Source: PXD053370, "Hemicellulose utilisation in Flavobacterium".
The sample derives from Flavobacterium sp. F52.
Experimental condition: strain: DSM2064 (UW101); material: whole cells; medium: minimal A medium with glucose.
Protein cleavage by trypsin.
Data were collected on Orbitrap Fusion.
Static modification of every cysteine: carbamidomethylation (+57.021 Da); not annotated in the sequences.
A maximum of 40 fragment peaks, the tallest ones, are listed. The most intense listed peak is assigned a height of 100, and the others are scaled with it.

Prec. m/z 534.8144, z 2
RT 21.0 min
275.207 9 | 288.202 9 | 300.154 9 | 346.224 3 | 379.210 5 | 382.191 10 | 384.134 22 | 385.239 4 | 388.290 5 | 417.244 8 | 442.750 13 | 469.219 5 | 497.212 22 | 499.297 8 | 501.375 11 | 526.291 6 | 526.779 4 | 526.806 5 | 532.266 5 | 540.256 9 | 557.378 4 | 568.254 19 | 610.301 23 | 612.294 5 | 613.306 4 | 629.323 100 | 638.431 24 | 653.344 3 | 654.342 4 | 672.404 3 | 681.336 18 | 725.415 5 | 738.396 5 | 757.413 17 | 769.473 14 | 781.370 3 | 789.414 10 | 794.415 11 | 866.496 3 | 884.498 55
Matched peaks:
- y2 +KK, 275.21
- y3 +L, 388.29
- y4 +L, 501.38
- y5 +H, 638.43
- y6 +M, 769.47
- y6++, 385.24
- y7 +D, 884.50
- y7++, 442.75
- y8++ +I, 499.30
- b3 +AID, 300.15
- b5 +MH, 568.25
- b6 +L, 681.34
- b7 +L, 794.42
- y7-H2O, 866.50
- a5, 540.26
- a6, 653.34
- int. MHL, 382.19
- int. DMH, 384.13
- int. IDMH, 497.21
Assignment: AIDMHLLKK
Certainty: secure, 99%
Other contenders: none
Formula: C48H85N13O12S
Calculated monoisotopic mass: 1067.6161 Da
Matched intensity: 54%
Backbone bonds with an ion: 7 of 8
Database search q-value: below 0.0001
Order not shown by the fragments: none